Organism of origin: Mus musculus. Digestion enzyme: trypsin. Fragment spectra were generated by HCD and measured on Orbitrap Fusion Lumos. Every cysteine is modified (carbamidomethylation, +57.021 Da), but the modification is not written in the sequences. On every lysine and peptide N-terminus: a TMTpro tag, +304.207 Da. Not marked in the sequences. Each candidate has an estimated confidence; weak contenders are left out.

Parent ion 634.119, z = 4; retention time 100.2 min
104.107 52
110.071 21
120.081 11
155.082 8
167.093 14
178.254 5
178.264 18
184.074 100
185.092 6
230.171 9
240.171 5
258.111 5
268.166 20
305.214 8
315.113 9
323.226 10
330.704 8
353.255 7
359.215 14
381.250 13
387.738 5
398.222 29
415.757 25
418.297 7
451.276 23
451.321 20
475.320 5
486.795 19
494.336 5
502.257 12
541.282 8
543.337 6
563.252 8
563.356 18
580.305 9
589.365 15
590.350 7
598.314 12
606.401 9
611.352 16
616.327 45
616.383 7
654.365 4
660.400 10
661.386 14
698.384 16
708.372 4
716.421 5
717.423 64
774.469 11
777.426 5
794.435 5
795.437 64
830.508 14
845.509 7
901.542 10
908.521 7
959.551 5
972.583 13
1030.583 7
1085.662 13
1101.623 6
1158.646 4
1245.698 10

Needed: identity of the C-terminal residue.
Residue: lysine (K).

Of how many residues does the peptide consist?
Number of residues: 19.

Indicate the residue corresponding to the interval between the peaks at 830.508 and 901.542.
The spacing of 71.034 matches alanine (A), whose residue mass is 71.037.

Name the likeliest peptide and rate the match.
LGNAGIAALCPGLLLPSCK
Assignment confidence: 99%

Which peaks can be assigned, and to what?
451.321 [y1+]; 611.352 [y2+]; 698.384 [y3+]; 795.437 [y4+]; 398.222 [y4++]; 908.521 [y5+]; 418.297 [b1+]; 475.320 [b2+]; 589.365 [b3+]; 660.400 [b4+]; 717.423 [b5+]; 830.508 [b6+]; 901.542 [b7+]; 972.583 [b8+]; 1085.662 [b9+]; 1245.698 [b10+]; 777.426 [y4-H2O+]; 268.166 [int. PGL]; 315.113 [int. CPG]; 381.250 [int. PGLL]; 494.336 [int. PGLLL]; 305.214 [whole tag]

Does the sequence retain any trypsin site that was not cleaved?
The peptide contains none.

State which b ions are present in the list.
b1, b2, b3, b4, b5, b6, b7, b8, b9 and b10.

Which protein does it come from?
Ribonuclease inhibitor (Rnh1, Q91VI7), residues 234 to 252.

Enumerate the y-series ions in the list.
y1, y2, y3, y4 and y5.